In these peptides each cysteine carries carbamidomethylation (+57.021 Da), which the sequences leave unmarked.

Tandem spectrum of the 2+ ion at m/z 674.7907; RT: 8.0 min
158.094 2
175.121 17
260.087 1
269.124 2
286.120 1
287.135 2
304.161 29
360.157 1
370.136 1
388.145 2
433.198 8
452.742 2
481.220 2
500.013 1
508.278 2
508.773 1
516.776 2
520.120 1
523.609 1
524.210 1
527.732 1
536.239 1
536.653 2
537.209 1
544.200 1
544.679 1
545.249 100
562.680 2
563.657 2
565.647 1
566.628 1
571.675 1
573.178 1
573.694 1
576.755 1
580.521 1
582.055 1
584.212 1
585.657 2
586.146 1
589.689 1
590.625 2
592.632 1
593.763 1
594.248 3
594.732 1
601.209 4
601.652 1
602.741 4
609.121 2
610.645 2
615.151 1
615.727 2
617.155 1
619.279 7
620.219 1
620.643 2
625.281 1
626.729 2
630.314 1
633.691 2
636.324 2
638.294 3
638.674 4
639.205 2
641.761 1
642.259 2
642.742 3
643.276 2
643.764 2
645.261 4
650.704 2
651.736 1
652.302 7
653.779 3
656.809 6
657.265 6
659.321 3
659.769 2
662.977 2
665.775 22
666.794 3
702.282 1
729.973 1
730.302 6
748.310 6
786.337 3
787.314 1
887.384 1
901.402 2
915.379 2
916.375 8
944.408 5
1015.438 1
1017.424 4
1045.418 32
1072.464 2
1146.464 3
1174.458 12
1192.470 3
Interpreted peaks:
175.121,y1
304.161,y2
748.310,y6
481.220,y8 2+
545.249,y10 2+
260.087,b3
388.145,b5
916.375,b10
1045.418,b11
1174.458,b12
158.094,y1-NH3
287.135,y2-NH3
887.384,y7-NH3
944.408,y8-NH3
1015.438,y9-NH3
1072.464,y10-NH3
536.239,y10-H2O 2+
594.248,y11-NH3 2+
370.136,b5-H2O
1017.424,a11
1146.464,a12
Best candidate: GSDGAGREGEEER
Confidence: 99%
PTMs: none
Molecular formula: C50H81N19O25
Intensity explained: 56%
Protein match: AP2 domain transcription factor AP2XI-2 (AP2XI2, A0A125YJB8)
Location: 907-919
Observed mass: 1347.567 Da
Residues whose order the peaks leave open: G1-D3, G4-A5, G6-R7, E8-E10

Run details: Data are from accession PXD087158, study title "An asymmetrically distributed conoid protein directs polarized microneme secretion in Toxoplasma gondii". This sample is of Toxoplasma gondii ME49 origin. Sample conditions: extract: streptavidin enrichment of biotinylated proteins, in-gel tryptic digest. Enzyme: trypsin.